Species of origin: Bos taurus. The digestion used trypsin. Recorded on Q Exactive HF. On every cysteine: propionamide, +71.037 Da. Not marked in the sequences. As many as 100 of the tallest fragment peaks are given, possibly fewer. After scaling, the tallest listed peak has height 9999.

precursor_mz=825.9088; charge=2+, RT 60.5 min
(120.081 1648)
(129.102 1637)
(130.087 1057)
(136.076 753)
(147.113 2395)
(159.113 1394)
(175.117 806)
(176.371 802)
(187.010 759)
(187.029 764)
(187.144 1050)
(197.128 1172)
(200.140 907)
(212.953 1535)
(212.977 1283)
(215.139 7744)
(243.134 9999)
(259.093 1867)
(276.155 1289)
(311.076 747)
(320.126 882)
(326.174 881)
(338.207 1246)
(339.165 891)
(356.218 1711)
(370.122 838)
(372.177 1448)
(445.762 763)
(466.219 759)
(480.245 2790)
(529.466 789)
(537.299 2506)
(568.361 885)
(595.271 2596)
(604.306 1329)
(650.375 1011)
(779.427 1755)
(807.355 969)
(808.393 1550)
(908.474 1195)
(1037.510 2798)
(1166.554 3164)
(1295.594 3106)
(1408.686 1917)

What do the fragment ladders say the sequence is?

The precursor's neutral mass is 1649.803 Da, given m/z 825.9088 and charge 2+.

y series (read from the C-terminus; start 19.018, water plus a proton):
y1 147.113: +128.095 = K
y(n) 537.299: +390.186 = residues left unassigned
y(n) 650.375: +113.076 = L/I
y(n) 779.427: +129.052 = E
y(n) 908.474: +129.047 = E
y(n) 1037.510: +129.036 = E
y(n) 1166.554: +129.044 = E
y(n) 1295.594: +129.040 = E
y(n) 1408.686: +113.092 = L/I
Delta (MH+ - last y): 242.12 = a gap that fits E + L/I, or K + N (order open)

The b ladder begins at 1.007 (a proton) and is read from the N-terminus:
b2 243.134: +242.127 = a gap that fits E + L/I, or K + N (order open)
b3 356.218: +113.084 = L/I

What the steps support is <gap 242.127>LEEEEEL<gap 390.186>K; they leave the rest open. L is written for L/I.

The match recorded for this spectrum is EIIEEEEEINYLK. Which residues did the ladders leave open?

242.127 Da is EI, whose residues add up to 242.127.
390.186 Da is NYL, whose residues add up to 390.190.
Calculated mass 1649.804 Da; observed 1649.803 Da.

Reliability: 99%
Labelled peaks: {"129.102": "y1-H2O", "130.087": "y1-NH3", "136.076": "imm. Y", "147.113": "y1", "215.139": "a2", "243.134": "b2", "259.093": "internal EE", "338.207": "b3-H2O", "356.218": "b3", "372.177": "internal IEE", "537.299": "y4", "650.375": "y5", "779.427": "y6", "908.474": "y7", "1037.510": "y8", "1166.554": "y9", "1295.594": "y10", "1408.686": "y11"}